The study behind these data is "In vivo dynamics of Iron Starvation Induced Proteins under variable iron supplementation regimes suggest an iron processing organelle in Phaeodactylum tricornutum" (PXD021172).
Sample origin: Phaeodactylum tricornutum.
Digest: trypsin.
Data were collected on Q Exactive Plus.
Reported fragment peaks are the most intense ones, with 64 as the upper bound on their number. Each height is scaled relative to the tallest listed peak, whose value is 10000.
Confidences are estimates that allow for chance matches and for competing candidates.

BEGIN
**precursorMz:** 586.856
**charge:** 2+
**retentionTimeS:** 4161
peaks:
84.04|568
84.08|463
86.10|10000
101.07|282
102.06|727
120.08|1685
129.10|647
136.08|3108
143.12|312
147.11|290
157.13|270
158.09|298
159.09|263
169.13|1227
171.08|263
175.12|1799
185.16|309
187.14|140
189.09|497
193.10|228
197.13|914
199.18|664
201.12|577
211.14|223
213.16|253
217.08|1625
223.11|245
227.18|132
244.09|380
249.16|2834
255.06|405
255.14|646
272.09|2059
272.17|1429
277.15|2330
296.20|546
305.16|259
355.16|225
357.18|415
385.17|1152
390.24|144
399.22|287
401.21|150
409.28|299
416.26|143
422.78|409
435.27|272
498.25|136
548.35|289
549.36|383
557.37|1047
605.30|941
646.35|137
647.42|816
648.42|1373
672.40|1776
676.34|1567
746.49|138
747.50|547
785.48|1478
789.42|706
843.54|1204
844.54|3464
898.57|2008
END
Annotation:
175.12 y1 +R
435.27 y3 +IF
548.35 y4 +I
647.42 y5 +V
746.49 y6 +V
843.54 y7 +P
217.08 b2 +TD
158.09 y1-NH3
305.16 y2-NH3
189.09 a2
296.20 int(PVV)
409.28 int(IPVV)
86.10 Imm-L/I
120.08 Imm-F
Peptide call: TDIPVVIIFR, probability 0.99
Modified residues: none
Formula: C56H93N13O14
Monoisotopic mass: 1171.6965 Da
Share of listed intensity explained: 33%
Bond coverage: 7 of 9
Protein match: DNA-directed RNA polymerase subunit beta (PHATRDRAFT_11441, B7FVG3)
Measured neutral mass: 1171.697 Da